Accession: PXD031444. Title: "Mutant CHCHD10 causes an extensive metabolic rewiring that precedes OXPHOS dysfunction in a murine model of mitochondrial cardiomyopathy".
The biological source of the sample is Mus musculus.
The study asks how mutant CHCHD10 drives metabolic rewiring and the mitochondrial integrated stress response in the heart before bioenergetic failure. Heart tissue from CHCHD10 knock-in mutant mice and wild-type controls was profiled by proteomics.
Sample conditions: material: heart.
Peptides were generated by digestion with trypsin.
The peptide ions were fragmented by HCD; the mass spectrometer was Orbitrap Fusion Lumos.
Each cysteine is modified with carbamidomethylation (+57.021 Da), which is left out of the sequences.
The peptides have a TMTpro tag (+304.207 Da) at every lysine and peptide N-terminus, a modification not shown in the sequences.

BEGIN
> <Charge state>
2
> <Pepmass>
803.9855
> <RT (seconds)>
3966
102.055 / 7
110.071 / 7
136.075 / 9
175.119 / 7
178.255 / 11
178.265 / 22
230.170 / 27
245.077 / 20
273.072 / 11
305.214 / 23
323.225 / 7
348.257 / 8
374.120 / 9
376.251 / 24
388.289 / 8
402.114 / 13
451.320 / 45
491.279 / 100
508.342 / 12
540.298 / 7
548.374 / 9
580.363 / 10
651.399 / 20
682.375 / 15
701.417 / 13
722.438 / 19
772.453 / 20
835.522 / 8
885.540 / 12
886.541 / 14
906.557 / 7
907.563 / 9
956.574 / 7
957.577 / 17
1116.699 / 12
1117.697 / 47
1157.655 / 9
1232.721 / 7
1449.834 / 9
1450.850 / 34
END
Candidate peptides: {"ADPLALAAEK": 0.99}
Modifications: only the fixed ones; Error: -1.4 ppm; Share of listed intensity explained: 52%; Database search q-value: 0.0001; Organism: Mus musculus
Peak labels:
- y1, 451.320
- y2, 580.363
- y3, 651.399
- y4, 722.438
- y5, 835.522
- y6, 906.557
- y8, 1116.699
- b1, 376.251
- b2, 491.279
- b4, 701.417
- b5, 772.453
- b6, 885.540
- b7, 956.574
- a1, 348.257
- imm. E, 102.055
- cleaved tag, 305.214
- b6+i, 886.541